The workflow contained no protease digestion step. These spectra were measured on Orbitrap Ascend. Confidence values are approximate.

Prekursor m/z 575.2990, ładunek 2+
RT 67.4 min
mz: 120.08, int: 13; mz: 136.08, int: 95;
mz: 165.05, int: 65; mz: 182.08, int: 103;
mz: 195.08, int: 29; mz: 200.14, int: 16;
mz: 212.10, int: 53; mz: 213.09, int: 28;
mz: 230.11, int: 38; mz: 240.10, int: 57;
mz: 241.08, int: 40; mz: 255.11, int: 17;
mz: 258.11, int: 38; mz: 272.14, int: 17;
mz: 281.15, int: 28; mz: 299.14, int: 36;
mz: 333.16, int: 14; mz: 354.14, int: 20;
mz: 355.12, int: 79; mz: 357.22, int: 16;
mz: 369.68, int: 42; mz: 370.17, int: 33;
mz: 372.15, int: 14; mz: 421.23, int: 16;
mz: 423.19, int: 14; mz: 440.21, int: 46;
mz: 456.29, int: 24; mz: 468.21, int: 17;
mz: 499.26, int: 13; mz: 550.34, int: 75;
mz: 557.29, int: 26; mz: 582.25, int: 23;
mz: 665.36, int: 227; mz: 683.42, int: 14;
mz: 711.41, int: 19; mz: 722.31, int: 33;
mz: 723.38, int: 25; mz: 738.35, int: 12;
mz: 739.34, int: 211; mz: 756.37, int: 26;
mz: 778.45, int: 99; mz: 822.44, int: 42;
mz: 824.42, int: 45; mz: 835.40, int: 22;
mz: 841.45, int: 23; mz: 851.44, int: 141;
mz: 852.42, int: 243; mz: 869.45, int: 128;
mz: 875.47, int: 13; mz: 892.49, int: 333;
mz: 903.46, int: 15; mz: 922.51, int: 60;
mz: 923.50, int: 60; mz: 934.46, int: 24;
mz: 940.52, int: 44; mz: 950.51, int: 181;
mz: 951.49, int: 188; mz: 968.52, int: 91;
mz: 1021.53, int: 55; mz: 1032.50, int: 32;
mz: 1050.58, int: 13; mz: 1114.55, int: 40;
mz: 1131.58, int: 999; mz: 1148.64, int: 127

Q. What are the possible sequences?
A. QENIDRLVY (secure, 99%)

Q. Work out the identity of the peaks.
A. y1 = 182.08 | y2 = 281.15 | y4 = 550.34 | y5 = 665.36 | y6 = 778.45 | y7 = 892.49 | y8 = 1021.53 | b2 = 258.11 | b3 = 372.15 | b6 = 756.37 | b7 = 869.45 | b8 = 968.52 | y7-NH3 = 875.47 | b2-H2O = 240.10 | b2-NH3 = 241.08 | b3-H2O = 354.14 | b3-NH3 = 355.12 | b4-NH3 = 468.21 | b5-H2O = 582.25 | b6-H2O = 738.35 | b6-NH3 = 739.34 | b6-H2O++ = 369.68 | b6-NH3++ = 370.17 | b7-H2O = 851.44 | b7-NH3 = 852.42 | b8-H2O = 950.51 | b8-NH3 = 951.49 | a2 = 230.11 | a7 = 841.45 | a8 = 940.52 | int. DR = 272.14 | int. NIDR = 499.26 | immonium Y = 136.08

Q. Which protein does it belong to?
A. NEDD8 ultimate buster 1 (NUB1, Q9Y5A7), residues 492 to 500.

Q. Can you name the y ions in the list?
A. y1, y2, y4, y5, y6, y7 and y8.